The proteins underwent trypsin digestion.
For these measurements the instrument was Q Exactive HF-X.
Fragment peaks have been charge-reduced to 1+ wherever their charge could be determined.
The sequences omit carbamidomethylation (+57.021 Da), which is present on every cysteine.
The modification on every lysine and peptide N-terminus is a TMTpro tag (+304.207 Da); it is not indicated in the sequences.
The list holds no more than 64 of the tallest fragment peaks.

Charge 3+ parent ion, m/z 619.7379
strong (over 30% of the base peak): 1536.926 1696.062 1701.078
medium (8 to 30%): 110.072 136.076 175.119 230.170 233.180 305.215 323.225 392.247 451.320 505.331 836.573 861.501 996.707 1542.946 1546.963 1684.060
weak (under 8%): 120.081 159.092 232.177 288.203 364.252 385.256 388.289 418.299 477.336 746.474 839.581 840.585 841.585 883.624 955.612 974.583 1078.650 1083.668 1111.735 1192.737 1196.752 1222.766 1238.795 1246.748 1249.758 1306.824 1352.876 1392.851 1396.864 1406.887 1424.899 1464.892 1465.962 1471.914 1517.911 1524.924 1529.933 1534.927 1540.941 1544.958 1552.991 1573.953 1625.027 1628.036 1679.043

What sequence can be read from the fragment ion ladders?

The precursor at m/z 619.7379, charge 3+, has a neutral mass of 1856.192 Da.

Series: y; read from: C-terminus; start: water plus a proton (19.018):
y1 451.320: +432.302 = K(+304.21)
y2 883.624: +432.304 = K(+304.21)
y3 996.707: +113.083 = L/I
y4 1111.735: +115.028 = D
y6 1352.876: +241.141 = perhaps L/I + Q (order unknown)
y7 1465.962: +113.086 = L/I
Subtracting the last y ion from MH+: 391.24 = S with the terminal +304.21

Stepping through the b ions from the N-terminus, beginning from a proton (1.007):
b1 392.247: +391.240 = S with the terminal +304.21
b2 505.331: +113.084 = L/I
b4 746.474: +241.143 = perhaps L/I + Q (order unknown)
b5 861.501: +115.027 = D
b6 974.583: +113.082 = L/I
b7 1406.887: +432.304 = K(+304.21)
Last b ion to MH+ minus water: 432.30 = K(+304.21)

Together the steps give SL[gap 241.143]DLKK, with each open stretch written as its mass. Read L as L or I.

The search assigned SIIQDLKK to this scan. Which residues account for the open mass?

IQ accounts for the 241.143 gap (calc. 241.143).
Calculated mass 1856.192 Da; observed 1856.192 Da.

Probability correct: 99%
Annotated peaks:
305.215: intact tag
364.252: a1
392.247: b1
451.320: y1
477.336: a2
505.331: b2
746.474: b4
861.501: b5
883.624: y2
974.583: b6
996.707: y3
1111.735: y4
1222.766: y5-NH3
1352.876: y6
1406.887: b7
1465.962: y7